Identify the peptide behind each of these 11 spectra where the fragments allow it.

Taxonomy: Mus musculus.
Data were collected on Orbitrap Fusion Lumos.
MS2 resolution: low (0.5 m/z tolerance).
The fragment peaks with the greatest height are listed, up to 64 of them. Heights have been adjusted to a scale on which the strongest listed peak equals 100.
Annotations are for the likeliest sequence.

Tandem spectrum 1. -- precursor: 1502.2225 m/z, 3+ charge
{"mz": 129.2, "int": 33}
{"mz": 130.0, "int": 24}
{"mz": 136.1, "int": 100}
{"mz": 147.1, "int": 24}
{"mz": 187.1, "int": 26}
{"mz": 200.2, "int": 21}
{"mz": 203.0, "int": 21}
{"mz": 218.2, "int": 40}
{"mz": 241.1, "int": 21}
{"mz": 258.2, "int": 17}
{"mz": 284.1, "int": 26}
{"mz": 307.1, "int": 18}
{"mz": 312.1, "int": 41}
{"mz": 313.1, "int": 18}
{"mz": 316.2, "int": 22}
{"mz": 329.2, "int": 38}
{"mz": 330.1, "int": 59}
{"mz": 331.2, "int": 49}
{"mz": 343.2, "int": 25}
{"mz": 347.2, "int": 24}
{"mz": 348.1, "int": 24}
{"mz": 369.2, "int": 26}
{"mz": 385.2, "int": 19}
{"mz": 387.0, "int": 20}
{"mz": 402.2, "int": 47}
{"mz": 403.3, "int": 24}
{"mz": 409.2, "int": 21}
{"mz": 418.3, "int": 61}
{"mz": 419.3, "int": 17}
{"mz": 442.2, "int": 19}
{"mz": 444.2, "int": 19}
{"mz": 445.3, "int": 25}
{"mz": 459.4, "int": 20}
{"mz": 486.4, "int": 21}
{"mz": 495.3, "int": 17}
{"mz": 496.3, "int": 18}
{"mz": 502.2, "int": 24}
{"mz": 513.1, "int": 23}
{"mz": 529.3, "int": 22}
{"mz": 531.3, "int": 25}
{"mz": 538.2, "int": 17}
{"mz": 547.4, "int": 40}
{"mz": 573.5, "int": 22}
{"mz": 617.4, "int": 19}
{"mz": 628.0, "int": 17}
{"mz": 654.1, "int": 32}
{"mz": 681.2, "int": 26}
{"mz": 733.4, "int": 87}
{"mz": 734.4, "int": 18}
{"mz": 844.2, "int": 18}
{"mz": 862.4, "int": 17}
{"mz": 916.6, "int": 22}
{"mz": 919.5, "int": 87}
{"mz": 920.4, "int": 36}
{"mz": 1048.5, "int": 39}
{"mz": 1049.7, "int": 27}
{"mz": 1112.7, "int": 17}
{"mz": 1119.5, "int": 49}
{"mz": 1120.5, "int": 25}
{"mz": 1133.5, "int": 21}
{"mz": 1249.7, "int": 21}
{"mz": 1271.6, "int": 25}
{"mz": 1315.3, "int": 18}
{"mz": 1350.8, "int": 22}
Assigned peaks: no ion series assigned
Putative peptide: no reliable match

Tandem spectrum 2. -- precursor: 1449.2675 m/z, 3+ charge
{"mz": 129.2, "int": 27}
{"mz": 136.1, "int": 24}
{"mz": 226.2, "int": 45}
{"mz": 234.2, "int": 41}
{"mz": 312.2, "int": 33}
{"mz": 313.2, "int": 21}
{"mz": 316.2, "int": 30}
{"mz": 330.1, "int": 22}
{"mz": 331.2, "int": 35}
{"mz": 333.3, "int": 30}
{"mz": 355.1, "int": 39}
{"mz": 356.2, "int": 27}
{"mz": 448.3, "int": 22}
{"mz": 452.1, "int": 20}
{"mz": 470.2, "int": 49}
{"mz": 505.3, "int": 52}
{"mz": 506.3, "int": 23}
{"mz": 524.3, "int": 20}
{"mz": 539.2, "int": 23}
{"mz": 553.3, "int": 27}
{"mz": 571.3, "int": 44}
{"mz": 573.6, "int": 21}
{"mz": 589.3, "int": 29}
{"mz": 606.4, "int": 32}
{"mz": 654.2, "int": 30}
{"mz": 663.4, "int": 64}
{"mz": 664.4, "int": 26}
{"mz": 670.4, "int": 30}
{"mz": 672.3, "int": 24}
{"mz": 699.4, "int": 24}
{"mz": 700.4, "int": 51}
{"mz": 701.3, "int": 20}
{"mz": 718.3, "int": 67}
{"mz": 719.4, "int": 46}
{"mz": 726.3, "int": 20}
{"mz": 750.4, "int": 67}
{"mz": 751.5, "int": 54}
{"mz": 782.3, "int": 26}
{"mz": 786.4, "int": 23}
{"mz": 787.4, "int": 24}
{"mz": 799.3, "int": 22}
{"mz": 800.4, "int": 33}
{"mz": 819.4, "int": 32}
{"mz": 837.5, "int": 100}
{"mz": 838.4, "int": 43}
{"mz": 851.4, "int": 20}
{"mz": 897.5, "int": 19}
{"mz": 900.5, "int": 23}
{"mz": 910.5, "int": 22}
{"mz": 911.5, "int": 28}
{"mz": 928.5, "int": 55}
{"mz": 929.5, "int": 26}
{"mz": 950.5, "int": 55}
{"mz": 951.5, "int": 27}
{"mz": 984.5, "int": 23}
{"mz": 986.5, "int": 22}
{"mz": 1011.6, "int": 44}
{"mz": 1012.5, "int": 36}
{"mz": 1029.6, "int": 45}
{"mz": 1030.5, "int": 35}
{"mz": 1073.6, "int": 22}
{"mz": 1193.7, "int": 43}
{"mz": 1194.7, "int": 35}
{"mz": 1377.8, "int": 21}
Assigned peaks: no ion series assigned
Putative peptide: unassigned

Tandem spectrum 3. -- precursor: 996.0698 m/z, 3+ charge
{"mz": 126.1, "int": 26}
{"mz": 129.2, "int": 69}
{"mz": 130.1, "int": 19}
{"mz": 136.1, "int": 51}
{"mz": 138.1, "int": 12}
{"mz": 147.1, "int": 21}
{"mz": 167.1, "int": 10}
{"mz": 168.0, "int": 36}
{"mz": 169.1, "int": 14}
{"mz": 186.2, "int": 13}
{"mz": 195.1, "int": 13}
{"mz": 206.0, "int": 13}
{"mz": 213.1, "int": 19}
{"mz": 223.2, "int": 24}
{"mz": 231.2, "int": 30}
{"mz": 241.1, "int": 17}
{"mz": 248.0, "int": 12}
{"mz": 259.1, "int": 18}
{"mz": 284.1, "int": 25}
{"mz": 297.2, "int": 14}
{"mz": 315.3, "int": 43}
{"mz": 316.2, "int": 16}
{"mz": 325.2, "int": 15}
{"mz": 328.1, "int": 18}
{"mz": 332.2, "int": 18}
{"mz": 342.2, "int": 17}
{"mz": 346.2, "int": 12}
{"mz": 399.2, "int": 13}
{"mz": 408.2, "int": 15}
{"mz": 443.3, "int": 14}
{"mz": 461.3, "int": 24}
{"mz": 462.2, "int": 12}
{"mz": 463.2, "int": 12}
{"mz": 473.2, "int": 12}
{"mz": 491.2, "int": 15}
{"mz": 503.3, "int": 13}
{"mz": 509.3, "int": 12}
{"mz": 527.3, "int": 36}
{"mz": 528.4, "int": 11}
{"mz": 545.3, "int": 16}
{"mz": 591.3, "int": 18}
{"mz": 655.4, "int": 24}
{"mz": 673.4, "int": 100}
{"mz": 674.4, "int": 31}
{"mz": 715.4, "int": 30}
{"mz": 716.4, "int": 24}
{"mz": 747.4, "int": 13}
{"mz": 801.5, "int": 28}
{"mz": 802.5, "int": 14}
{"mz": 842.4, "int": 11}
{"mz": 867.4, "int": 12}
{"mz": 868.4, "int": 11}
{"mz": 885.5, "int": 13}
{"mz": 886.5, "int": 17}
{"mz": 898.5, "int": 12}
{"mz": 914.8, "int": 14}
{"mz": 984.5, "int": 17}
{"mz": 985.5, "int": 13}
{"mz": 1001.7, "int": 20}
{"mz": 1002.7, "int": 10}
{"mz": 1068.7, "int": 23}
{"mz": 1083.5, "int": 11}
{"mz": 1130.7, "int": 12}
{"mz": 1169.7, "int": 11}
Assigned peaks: 129.2 y1-H2O; 136.1 imm Y; 147.1 y1; 231.2 a2; 241.1 b2-H2O; 259.1 b2; 328.1 b3-H2O; 332.2 y3; 346.2 b3; 443.3 y4-H2O; 461.3 y4; 491.2 b4-H2O; 509.3 b4; 673.4 y6; 674.4 y6 isotope; 801.5 y7; 802.5 y7 isotope; 886.5 y15²⁺; 984.5 b16-H2O²⁺ or y9-NH3; 1001.7 y9; 1002.7 y9 isotope; 1130.7 y10
Putative peptide: EESYES[+79.9663]SGEHESLT[+79.9663]MESLKPDEGKK
ID confidence: 0.20
Could also be: EESYESS[+79.9663]GEHESLT[+79.9663]MESLKPDEGKK - 0.20; EESYES[+79.9663]SGEHES[+79.9663]LTMESLKPDEGKK - 0.20; EESYESS[+79.9663]GEHES[+79.9663]LTMESLKPDEGKK - 0.20; none of these - 0.20

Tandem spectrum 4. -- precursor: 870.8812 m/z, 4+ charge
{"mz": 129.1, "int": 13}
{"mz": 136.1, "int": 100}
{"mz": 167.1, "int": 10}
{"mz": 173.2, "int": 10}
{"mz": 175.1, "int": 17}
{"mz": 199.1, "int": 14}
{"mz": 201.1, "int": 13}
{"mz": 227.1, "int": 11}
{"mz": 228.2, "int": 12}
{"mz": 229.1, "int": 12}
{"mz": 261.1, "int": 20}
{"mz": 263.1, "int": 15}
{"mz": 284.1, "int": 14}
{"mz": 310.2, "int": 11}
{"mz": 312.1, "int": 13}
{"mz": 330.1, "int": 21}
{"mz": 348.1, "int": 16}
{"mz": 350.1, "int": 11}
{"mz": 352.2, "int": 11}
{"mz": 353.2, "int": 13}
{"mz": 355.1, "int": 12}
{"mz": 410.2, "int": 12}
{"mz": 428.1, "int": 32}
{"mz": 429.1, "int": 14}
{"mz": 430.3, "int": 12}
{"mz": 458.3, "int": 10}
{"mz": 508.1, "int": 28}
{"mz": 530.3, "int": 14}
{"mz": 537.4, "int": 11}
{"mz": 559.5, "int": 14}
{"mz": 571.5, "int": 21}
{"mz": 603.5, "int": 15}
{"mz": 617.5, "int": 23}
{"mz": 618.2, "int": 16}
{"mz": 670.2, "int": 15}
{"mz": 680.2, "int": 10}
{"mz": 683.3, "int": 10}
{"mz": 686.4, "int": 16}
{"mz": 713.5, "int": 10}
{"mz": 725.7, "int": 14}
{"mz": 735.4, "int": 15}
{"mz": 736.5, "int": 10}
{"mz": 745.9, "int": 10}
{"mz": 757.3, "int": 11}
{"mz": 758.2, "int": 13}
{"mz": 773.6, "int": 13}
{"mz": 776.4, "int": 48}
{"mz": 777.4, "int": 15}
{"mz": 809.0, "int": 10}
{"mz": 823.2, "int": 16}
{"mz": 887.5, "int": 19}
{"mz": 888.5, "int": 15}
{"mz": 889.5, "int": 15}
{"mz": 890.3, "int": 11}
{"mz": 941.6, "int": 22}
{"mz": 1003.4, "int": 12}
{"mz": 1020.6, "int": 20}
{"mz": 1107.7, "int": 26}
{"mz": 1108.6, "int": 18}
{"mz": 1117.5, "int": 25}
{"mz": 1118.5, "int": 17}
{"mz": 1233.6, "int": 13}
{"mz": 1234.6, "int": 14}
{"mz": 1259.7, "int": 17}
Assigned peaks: 129.1 a1; 173.2 y3²⁺; 175.1 y1; 458.3 y4; 530.3 b5-NH3; 559.5 b11²⁺; 571.5 y5; 603.5 y11²⁺; 686.4 y6; 776.4 b7; 777.4 b7 isotope; 889.5 b8; 941.6 y9; 1003.4 b9; 1107.7 y11-H3PO4; 1108.6 y10; 1117.5 b11; 1118.5 b11 isotope
Putative peptide: RDTSSNDINGGVEPT[+79.9663]PSTVST[+79.9663]PS[+79.9663]PSADLLGLR
ID confidence: 0.25
Could also be: RDTSSNDINGGVEPTPSTVS[+79.9663]T[+79.9663]PS[+79.9663]PSADLLGLR - 0.10; RDTSSNDINGGVEPT[+79.9663]PSTVS[+79.9663]TPS[+79.9663]PSADLLGLR - 0.10; RDTSSNDINGGVEPT[+79.9663]PS[+79.9663]TVSTPS[+79.9663]PSADLLGLR - 0.10; none of these - 0.45

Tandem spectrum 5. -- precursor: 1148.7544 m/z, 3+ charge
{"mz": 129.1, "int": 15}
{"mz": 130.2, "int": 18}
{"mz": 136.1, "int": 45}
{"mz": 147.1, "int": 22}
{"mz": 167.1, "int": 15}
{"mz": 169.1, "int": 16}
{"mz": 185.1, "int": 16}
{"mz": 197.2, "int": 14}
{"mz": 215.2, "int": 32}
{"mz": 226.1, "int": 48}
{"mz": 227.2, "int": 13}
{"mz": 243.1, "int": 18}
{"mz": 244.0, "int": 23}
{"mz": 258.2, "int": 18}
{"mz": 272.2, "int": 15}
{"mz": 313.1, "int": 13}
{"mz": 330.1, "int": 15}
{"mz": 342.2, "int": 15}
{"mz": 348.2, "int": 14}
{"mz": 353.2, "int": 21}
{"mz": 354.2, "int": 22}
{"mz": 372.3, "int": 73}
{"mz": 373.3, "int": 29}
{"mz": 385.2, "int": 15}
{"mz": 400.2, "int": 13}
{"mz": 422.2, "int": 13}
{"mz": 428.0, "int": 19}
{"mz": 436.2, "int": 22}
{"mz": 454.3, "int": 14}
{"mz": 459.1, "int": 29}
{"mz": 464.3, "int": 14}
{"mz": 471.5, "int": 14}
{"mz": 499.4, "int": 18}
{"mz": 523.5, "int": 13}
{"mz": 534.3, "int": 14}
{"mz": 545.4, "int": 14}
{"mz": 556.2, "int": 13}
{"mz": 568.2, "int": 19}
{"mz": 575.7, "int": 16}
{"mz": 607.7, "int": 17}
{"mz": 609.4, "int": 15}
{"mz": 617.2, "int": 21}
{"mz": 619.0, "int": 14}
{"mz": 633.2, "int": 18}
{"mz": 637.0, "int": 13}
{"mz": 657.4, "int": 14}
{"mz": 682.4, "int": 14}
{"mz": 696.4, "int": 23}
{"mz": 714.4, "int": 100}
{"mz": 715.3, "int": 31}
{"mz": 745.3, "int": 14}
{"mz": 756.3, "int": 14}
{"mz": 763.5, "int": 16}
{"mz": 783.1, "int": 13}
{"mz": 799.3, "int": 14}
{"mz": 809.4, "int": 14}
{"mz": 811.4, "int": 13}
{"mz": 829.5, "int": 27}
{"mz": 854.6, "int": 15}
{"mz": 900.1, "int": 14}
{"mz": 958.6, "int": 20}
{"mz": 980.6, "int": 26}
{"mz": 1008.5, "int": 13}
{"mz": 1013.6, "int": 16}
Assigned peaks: no ion series assigned
Putative peptide: unknown

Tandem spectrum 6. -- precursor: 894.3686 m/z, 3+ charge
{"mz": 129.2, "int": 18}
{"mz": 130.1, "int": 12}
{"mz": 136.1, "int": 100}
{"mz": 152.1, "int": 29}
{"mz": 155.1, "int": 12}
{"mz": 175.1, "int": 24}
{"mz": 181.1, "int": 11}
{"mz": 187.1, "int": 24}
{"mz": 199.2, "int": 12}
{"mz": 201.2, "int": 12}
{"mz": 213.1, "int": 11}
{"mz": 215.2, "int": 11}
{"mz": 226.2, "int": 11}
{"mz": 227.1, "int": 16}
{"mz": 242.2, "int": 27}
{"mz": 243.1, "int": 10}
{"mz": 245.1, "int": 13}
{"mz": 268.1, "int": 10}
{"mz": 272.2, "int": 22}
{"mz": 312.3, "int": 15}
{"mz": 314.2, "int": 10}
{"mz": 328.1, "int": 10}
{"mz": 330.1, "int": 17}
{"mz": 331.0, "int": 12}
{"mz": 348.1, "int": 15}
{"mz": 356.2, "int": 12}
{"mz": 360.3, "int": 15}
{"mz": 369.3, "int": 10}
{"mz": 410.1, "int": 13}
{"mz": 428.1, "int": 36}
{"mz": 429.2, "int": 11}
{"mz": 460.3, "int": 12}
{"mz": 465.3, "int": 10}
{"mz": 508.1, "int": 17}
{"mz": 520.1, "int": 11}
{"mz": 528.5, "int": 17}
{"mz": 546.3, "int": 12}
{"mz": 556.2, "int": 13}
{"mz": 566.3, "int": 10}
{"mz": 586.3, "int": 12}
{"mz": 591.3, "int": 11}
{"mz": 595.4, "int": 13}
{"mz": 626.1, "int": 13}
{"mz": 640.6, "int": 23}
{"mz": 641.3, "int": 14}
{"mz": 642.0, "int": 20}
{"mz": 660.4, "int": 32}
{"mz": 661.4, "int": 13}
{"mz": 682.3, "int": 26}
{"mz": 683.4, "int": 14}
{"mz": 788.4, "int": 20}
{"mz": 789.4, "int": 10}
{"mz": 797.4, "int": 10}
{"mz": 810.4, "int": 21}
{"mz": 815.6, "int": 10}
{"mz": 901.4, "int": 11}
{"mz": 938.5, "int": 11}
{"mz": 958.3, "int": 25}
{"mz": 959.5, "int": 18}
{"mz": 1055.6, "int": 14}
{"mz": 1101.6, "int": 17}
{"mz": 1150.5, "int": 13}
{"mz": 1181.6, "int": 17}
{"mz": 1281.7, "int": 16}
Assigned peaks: no ion series assigned
Putative peptide: no reliable match

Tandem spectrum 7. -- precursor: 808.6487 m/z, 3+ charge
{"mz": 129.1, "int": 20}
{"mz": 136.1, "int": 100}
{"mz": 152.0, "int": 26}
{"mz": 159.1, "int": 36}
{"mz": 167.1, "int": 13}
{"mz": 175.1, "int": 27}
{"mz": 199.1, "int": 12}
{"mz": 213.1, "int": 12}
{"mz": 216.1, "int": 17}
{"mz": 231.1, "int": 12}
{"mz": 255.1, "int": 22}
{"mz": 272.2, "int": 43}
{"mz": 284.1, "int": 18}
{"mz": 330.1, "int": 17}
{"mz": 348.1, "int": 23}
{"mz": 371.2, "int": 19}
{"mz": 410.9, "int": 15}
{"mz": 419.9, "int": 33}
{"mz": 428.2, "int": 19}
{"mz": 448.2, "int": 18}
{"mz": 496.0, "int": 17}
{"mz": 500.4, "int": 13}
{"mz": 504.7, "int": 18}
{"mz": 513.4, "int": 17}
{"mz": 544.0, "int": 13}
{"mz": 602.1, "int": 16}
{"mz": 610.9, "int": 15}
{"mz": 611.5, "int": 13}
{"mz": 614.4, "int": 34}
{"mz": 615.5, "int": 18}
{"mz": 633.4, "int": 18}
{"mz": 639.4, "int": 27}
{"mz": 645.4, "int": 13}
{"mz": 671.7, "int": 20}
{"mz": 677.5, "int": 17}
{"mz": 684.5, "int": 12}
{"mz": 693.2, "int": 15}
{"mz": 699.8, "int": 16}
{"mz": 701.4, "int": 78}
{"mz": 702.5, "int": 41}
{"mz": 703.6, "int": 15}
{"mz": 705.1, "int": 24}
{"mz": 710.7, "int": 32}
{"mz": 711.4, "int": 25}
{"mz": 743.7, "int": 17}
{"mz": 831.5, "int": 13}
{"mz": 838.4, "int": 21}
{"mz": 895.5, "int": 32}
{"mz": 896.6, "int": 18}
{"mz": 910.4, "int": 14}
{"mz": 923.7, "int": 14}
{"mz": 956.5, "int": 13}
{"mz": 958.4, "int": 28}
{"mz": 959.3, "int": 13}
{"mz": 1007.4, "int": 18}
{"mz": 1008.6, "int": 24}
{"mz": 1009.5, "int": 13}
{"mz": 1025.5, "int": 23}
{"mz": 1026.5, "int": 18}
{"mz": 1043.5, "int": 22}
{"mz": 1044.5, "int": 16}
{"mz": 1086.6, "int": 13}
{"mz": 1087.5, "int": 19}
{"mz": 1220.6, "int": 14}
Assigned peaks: 175.1 y1; 199.1 b2-NH3; 216.1 b2; 255.1 y2-NH3; 272.2 y2; 419.9 y7²⁺; 513.4 y4; 610.9 y11²⁺; 614.4 y5; 615.5 y5 isotope; 645.4 y12-H3PO4²⁺; 699.8 b11-H2O²⁺; 701.4 y6; 702.5 y6 isotope; 831.5 y15-H3PO4²⁺; 838.4 y7; 895.5 y8; 896.6 y8 isotope; 956.5 b16²⁺; 1008.6 y9; 1009.5 y9 isotope; 1220.6 y11
Putative peptide: TNS[+79.9663]S[+79.9663]DSERS[+79.9663]PDLGHSTQIPR
ID confidence: 0.70
Could also be: TNSS[+79.9663]DS[+79.9663]ERS[+79.9663]PDLGHSTQIPR - 0.15; TNS[+79.9663]SDS[+79.9663]ERS[+79.9663]PDLGHSTQIPR - 0.10

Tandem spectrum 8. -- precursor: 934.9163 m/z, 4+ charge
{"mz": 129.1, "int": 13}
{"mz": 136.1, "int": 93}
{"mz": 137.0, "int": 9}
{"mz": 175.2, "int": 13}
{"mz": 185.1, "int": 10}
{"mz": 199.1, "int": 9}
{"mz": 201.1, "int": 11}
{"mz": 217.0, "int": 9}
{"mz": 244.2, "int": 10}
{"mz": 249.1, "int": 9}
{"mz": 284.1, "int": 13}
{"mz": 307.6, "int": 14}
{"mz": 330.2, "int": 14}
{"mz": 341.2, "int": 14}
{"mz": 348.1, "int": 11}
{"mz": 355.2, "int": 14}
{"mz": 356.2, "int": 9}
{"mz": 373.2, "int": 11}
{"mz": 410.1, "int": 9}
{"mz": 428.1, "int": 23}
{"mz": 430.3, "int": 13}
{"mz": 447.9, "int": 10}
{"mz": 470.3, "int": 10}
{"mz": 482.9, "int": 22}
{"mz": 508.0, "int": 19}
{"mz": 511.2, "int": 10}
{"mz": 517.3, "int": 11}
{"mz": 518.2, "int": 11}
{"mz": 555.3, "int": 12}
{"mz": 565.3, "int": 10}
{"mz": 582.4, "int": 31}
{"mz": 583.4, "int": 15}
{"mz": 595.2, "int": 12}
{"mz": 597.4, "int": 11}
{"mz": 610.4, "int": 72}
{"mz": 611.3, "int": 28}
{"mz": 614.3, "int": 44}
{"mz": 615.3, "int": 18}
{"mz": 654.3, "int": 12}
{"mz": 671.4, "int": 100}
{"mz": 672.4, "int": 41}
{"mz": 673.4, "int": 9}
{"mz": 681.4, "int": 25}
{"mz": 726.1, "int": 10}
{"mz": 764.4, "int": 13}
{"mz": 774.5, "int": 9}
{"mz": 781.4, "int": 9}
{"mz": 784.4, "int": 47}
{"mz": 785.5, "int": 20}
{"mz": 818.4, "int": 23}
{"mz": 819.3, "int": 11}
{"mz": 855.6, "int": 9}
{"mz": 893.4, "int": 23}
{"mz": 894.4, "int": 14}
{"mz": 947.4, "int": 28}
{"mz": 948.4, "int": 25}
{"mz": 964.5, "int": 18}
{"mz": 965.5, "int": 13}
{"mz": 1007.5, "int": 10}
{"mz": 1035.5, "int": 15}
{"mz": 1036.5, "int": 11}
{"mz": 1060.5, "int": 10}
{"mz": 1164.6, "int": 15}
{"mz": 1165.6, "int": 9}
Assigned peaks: no ion series assigned
Putative peptide: none found

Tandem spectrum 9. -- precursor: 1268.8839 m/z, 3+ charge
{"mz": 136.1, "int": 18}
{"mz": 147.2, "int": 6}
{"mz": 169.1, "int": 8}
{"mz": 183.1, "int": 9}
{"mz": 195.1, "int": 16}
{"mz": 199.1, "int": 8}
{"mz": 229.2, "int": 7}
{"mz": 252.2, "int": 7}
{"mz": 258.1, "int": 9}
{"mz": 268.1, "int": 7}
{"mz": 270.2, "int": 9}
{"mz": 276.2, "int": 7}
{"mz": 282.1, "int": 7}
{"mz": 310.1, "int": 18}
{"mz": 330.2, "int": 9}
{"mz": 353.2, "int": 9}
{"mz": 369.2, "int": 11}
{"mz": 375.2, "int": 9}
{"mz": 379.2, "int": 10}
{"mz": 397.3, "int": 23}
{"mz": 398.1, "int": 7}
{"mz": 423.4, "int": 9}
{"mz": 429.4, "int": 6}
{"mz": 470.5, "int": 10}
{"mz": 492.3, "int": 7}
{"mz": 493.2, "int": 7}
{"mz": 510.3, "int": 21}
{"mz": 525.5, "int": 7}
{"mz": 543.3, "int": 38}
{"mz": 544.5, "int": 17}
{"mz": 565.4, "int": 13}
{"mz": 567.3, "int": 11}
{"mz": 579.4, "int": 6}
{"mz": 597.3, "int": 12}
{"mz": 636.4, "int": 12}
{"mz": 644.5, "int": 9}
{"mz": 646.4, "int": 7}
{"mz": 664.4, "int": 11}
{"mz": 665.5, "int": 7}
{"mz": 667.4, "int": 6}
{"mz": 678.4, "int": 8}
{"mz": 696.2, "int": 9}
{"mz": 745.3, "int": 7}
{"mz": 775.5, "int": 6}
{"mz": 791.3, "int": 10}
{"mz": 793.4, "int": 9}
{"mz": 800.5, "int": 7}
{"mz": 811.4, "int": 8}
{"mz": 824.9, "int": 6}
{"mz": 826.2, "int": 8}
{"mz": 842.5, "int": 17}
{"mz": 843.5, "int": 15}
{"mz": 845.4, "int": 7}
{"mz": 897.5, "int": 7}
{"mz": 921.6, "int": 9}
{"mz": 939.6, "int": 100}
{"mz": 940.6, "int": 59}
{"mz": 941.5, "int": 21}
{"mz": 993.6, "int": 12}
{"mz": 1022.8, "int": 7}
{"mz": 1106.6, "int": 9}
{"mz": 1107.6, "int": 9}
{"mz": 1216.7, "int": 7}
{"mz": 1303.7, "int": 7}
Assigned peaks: no ion series assigned
Putative peptide: unidentified

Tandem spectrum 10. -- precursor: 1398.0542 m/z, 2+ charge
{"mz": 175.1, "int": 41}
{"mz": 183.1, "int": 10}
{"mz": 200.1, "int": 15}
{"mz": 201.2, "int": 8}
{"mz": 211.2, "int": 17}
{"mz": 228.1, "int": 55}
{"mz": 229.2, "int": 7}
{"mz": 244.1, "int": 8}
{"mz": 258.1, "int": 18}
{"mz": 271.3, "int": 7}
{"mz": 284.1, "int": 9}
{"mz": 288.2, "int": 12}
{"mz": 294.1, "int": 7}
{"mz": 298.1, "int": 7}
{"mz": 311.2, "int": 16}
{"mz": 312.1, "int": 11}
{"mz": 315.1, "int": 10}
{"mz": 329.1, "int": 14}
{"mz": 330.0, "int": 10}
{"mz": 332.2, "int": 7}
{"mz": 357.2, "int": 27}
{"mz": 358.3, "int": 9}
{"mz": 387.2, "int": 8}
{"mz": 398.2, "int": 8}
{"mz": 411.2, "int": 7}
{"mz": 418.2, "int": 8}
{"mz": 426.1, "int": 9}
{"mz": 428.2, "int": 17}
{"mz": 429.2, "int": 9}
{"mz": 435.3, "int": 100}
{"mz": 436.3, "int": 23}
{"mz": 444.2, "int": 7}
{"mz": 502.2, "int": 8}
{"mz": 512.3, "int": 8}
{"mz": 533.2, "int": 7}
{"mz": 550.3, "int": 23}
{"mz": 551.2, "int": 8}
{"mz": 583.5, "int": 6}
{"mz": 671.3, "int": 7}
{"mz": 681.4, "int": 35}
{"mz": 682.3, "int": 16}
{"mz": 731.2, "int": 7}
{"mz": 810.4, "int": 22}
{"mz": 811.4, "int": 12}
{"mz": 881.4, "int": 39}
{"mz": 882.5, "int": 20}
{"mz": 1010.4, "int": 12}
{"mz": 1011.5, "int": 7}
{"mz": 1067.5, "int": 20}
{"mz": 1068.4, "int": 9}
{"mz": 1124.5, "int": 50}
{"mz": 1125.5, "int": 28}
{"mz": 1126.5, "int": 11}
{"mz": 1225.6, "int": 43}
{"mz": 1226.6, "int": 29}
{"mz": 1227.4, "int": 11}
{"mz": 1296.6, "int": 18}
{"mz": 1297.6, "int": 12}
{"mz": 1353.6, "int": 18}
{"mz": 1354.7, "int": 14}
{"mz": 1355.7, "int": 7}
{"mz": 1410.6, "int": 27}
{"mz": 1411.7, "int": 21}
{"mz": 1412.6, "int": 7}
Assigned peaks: 175.1 y1; 200.1 a2; 211.2 b2-NH3; 228.1 b2; 271.3 y2-NH3; 288.2 y2; 329.1 a3; 357.2 b3; 358.3 b3 isotope; 411.2 b4-NH3; 418.2 y3-NH3; 428.2 b4; 435.3 y3; 436.3 y3 isotope; 533.2 y4-NH3; 550.3 y4; 551.2 y4 isotope; 671.3 b6; 681.4 y5; 682.3 y5 isotope; 810.4 y6; 811.4 y6 isotope; 881.4 y7; 882.5 y7 isotope; 1010.4 y8; 1011.5 y8 isotope; 1067.5 y9; 1068.4 y9 isotope; 1124.5 y10; 1125.5 y10 isotope; 1225.6 y11; 1226.6 y11 isotope; 1296.6 y12; 1297.6 y12 isotope; 1353.6 y13; 1354.7 y13 isotope; 1410.6 y14; 1411.7 y14 isotope
Putative peptide: VQEAQDSDSDT[+79.9663]EGGATGGEAEMDFLR
ID confidence: 0.35
Could also be: VQEAQDSDS[+79.9663]DTEGGATGGEAEMDFLR - 0.30; VQEAQDS[+79.9663]DSDTEGGATGGEAEMDFLR - 0.30

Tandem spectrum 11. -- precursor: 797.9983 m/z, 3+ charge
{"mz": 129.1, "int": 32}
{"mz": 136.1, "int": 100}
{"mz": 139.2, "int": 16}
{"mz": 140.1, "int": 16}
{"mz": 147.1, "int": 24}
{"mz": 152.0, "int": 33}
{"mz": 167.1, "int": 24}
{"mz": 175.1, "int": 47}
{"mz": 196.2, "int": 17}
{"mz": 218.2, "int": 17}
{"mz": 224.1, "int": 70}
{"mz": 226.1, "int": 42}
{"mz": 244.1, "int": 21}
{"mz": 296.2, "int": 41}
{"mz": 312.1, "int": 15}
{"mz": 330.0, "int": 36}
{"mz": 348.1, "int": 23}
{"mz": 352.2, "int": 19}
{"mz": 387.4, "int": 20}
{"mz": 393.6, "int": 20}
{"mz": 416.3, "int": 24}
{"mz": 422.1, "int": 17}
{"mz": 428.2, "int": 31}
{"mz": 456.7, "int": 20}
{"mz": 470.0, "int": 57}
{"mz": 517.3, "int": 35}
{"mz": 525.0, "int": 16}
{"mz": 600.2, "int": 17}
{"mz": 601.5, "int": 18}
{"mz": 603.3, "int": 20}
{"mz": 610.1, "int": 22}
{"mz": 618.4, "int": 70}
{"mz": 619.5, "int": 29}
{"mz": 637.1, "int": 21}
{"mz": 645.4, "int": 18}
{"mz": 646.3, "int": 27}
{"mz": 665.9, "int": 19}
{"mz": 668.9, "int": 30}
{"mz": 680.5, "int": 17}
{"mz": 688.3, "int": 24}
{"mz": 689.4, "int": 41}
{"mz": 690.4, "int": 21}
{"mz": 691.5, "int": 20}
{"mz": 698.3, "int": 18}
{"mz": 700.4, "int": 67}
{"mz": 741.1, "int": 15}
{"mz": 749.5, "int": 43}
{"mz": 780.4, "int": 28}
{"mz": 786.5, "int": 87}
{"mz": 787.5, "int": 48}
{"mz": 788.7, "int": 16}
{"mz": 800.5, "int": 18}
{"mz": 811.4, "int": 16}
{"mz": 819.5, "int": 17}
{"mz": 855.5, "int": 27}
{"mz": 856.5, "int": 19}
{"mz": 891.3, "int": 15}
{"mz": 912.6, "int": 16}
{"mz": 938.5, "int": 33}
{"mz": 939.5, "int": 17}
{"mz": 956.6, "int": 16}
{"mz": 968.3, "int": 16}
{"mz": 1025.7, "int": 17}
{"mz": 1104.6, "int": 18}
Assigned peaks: no ion series assigned
Putative peptide: none found